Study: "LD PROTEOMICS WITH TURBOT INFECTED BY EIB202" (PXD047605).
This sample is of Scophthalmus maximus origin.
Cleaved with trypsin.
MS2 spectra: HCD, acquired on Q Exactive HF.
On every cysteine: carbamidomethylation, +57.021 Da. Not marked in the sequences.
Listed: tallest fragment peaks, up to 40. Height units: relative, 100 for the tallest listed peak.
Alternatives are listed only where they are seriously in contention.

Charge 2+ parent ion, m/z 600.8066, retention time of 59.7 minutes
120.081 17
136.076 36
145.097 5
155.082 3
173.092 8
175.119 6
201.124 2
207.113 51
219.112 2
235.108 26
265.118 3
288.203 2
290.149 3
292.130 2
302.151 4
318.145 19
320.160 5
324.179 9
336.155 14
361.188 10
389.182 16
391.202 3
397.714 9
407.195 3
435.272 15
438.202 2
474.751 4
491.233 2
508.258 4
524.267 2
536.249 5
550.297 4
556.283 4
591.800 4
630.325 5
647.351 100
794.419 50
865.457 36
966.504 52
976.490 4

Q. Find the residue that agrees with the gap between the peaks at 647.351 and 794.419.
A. The spacing comes out at 147.068. That corresponds to phenylalanine (F), residue mass 147.068.

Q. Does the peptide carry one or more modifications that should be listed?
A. The answer is no.

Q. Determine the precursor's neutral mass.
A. 1199.599 Da [(m/z − 1.00728) × 2].

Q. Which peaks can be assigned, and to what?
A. 175.119 -> y1 +R, 288.203 -> y2 +L, 435.272 -> y3 +F, 550.297 -> y4 +D, 647.351 -> y5 +P, 324.179 -> y5 2+, 794.419 -> y6 +F, 397.714 -> y6 2+, 865.457 -> y7 +A, 966.504 -> y8 +T, 235.108 -> b2 +AY, 336.155 -> b3 +T, 407.195 -> b4 +A, 630.325 -> y5-NH3, 474.751 -> y8-H2O 2+, 556.283 -> y9-H2O 2+, 318.145 -> b3-H2O, 389.182 -> b4-H2O, 536.249 -> b5-H2O, 207.113 -> a2, 591.800 -> parent-H2O 2+, 145.097 -> internal TA-CO, 155.082 -> internal TA-H2O, 173.092 -> internal TA, 219.112 -> internal AF, 265.118 -> internal YT, 302.151 -> internal TAF-H2O, 320.160 -> internal TAF, 120.081 -> imm. F, 136.076 -> imm. Y

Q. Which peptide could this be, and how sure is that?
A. AYTAFPDFLR
Match probability: 0.99